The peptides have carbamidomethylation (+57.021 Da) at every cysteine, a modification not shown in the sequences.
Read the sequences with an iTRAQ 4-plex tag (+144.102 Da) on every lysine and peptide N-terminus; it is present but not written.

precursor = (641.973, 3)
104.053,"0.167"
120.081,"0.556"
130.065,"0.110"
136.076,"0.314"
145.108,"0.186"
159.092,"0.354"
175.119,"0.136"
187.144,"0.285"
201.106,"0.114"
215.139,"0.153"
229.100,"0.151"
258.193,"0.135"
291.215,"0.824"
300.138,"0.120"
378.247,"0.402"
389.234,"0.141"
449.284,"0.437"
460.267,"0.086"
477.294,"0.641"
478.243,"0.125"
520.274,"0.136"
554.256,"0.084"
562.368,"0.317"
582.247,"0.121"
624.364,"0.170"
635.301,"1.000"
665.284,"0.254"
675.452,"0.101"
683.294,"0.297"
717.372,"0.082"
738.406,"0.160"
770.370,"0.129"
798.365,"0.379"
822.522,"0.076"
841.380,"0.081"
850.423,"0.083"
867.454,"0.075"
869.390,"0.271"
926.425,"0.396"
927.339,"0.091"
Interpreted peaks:
104.053 imm(M)
120.081 imm(F)
136.076 imm(Y)
145.108 tag ion
159.092 imm(W)
258.193 b1
291.215 y1
389.234 b2
460.267 y2-NH3
477.294 y2
520.274 b3
624.364 y3
635.301 b4
738.406 y4
770.370 a5
798.365 b5
850.423 y5-NH3
867.454 y5
926.425 b7
Best hit: IMMDYAGMENFWK
Probability correct: 99%
Formula: C82[13C]6H130N18[15N]2O22S3
Intensity explained: 61%
Bond coverage: 11 of 12
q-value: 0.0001
Source protein: Dynein regulatory complex subunit 2 (Ccdc65, Q8VHI7)
Precursor neutral mass: 1922.897 Da
Order not shown by the fragments: A6-G7

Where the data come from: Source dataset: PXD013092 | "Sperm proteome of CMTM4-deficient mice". Species sampled: Mus musculus. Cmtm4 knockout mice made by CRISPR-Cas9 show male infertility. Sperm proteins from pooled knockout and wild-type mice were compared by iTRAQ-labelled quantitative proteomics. The sample: material: sperm; itraq mix: Cmtm4 knockout and wild type. Protein digestion was performed with trypsin. Instrument = Q Exactive.